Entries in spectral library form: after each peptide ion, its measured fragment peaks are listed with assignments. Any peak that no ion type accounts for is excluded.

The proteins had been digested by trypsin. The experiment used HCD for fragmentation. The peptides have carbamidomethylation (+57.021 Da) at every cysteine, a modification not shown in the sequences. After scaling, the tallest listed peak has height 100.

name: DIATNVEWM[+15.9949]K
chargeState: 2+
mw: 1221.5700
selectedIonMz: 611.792
m_z: [145.096, 147.112, 159.091, 173.092, 198.087, 201.123, 216.097, 229.118, 230.149, 269.125, 287.134, 294.148, 300.155, 334.124, 343.161, 383.194, 386.203, 401.204, 416.228, 444.206, 480.226, 488.731, 489.230, 515.247, 545.273, 591.262, 609.266, 644.339, 708.336, 758.382, 805.349, 822.376, 859.431, 923.426, 930.465, 976.452, 994.465]
rel: [1, 4, 1, 4, 1, 100, 4, 32, 2, 2, 4, 10, 8, 2, 1, 1, 1, 1, 9, 1, 19, 4, 4, 3, 7, 2, 12, 3, 8, 9, 2, 9, 10, 11, 18, 3, 14]
ann: ["int. AT-CO", "y1", "immonium W", "int. AT", "int. TN-H2O", "a2", "int. TN", "b2", "y2-CH4SO", "int. ATN-H2O", "int. ATN", "y2", "b3", "int. WM[+15.9949]", "int. NVE", "b4-H2O", "int. ATNV", "b4", "y3-CH4SO", "int. TNVE", "y3", "y8-H2O++", "y8-H2O++ isotope", "b5", "y9-H2O++", "y4-H2O", "y4", "y5-CH4SO", "y5", "y6-CH4SO", "y6-NH3", "y6", "y7-CH4SO", "y7", "y8-CH4SO", "y8-H2O", "y8"]
Certainty: 99%